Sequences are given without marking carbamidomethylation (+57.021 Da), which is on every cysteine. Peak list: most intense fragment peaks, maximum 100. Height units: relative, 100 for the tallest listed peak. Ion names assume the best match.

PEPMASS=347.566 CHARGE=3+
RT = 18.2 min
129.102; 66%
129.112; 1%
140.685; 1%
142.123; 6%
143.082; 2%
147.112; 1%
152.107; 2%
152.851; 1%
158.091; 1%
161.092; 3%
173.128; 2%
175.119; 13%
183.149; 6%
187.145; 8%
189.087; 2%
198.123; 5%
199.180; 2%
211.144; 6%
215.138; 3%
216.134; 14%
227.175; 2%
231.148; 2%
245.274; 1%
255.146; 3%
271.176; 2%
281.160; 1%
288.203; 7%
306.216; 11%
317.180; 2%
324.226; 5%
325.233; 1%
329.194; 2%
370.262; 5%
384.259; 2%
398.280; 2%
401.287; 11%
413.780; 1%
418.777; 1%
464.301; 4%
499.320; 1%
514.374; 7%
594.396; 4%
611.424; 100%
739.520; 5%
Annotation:
mz,ion
175.119,y1 +R
288.203,y2 +L
401.287,y3 +I
514.374,y4 +I
611.424,y5 +P
306.216,y5^2+
739.520,y6 +K
370.262,y6^2+
413.780,y7^2+ +S
464.301,y8^2+ +T
215.138,b2 +LT
158.091,y1-NH3
271.176,y2-NH3
384.259,y3-NH3
594.396,y5-NH3
187.145,a2
161.092,internal-TS-CO
183.149,internal-PI-CO
189.087,internal-TS
198.123,internal-SK-H2O
199.180,internal-II-CO
211.144,internal-PI
216.134,internal-SK
227.175,internal-II
317.180,internal-TSK
324.226,internal-PII
129.112,imm. R
Best match: LTSKPIILR
Match probability: 0.99
Competing matches: none
Modified residues: none
Calculated mass: 1039.6754 Da
Backbone bonds with an ion: 8 of 8
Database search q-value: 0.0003
From protein: Corticosteroid-binding globulin (SERPINA6, P08185)
Protein positions: 370-378
Precursor neutral mass: 1039.676 Da
Order not fixed by the main ion series: none

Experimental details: The sample was sourced from Homo sapiens. Recorded for this sample: material: serum; clinical group: HLA-conferred type 1 diabetes risk; time: time of delivery. The digesting enzyme was trypsin. Instrument: Q Exactive HF (fragmentation by HCD).